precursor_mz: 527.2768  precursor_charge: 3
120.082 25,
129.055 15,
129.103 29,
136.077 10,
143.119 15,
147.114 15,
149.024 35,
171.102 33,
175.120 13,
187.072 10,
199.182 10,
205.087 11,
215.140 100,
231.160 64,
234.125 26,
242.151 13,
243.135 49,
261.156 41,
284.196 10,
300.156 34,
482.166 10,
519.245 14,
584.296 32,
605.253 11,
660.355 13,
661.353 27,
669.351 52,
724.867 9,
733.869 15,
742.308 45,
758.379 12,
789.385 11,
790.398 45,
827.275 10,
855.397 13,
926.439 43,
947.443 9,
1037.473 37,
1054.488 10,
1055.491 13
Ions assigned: 147.114 y1, 261.156 y2, 605.253 y5, 742.308 y6, 855.397 y7, 926.439 y8, 1054.488 y9, 584.296 y10 2+, 669.351 y12 2+, 733.869 y13 2+, 243.135 b2, 300.156 b3, 129.103 y1-H2O, 1037.473 y9-NH3, 519.245 y9-NH3 2+, 724.867 y13-H2O 2+, 215.140 a2, 187.072 int EG, 242.151 int IQ, 284.196 int GLI, 482.166 int HNDD, 1055.491 y9 13C
Leading candidate: LEGLIQAIHNDDNK
Confidence: secure, 99%
Could also be: n/a
Elemental formula: C67H110N20O24
Theoretical neutral mass: 1578.8002 Da
Explained intensity: 61%
Bonds covered: 11 of 13
Organism: Homo sapiens
Residues whose order the peaks leave open: N10-D12

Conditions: Derived from Homo sapiens. Note that fragmentation was by HCD.